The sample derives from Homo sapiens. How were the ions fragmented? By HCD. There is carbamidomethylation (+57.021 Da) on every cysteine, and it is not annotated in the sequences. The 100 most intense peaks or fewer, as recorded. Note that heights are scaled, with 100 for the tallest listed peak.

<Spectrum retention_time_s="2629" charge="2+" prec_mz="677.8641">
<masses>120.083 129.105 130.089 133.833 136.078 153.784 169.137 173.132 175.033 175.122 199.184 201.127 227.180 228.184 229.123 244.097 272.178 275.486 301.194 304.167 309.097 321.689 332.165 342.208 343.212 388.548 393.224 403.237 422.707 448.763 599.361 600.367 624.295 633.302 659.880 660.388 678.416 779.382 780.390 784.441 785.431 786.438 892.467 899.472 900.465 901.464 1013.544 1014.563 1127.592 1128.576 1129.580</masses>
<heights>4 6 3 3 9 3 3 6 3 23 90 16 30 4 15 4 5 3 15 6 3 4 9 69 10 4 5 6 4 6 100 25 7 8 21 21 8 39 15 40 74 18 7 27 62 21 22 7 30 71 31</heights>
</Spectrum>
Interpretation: LLDLDGQ[+0.9840]PVVER
How sure: very high, 99%
Modifications: deamidation on Q7
Formula: C59H99N15O21
Monoisotopic mass: 1353.7140 Da
Precursor mass error: -0.3 ppm
Bonds covered: 8 of 11
Protein: Leucine-rich repeat-containing protein 46 (LRRC46, Q96FV0)
Location: 161-172
Protein's organism: Homo sapiens
Observed mass: 1353.714 Da
Annotated peaks: 175.122 = y1, 304.167 = y2, 403.237 = y3, 599.361 = y5, 785.431 = y7, 900.465 = y8, 1013.544 = y9, 1128.576 = y10, 227.180 = b2, 342.208 = b3, 199.184 = a2, 201.127 = int. LD-CO, 229.123 = int. LD, 228.184 = b2 iso1, 343.212 = b3 iso1, 600.367 = y5 iso1, 786.438 = y7 iso1, 901.464 = y8 iso1, 1129.580 = y10 iso1